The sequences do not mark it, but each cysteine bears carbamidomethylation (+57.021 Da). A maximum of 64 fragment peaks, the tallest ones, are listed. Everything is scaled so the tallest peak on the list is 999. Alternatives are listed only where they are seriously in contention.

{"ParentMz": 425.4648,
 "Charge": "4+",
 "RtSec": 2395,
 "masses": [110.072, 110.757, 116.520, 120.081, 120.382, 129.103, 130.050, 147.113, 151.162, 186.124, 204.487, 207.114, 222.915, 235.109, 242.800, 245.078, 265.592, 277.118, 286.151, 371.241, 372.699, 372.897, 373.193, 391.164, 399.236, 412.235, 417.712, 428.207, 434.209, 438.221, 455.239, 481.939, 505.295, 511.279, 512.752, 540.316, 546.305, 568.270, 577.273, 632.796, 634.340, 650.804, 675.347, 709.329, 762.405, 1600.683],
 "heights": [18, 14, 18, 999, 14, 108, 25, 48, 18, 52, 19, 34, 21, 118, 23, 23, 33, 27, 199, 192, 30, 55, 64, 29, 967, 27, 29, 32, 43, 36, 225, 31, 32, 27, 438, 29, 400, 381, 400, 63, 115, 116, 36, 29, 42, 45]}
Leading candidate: REIFQ[+0.9840]DFQEETKK, firm
Elemental formula: C75H115N19O26 | Monoisotopic mass: 1697.8261 Da | Mass error: +2.4 ppm | Bonds covered: 9 of 12 | Source protein: La-related protein 1B (LARP1B, Q659C4) | Organism: Homo sapiens
Assigned peaks: {"F immonium": 120.081, "y1-H2O": 129.103, "y1": 147.113, "int(Q[+0.9840]D)": 245.078, "int(FQ[+0.9840])": 277.118, "b2": 286.151, "a3": 371.241, "y6-H2O++": 372.699, "y6-NH3++": 373.193, "int(DFQ)": 391.164, "b3": 399.236, "y10+++": 434.209, "y7++": 455.239, "y4": 505.295, "y8++": 512.752, "b4": 546.305, "y9-H2O++": 568.270, "y9++": 577.273, "y5": 634.340, "y10++": 650.804, "b5": 675.347, "y6": 762.405}

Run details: The sample originates from Homo sapiens. The protease used was trypsin. Fragmented using HCD.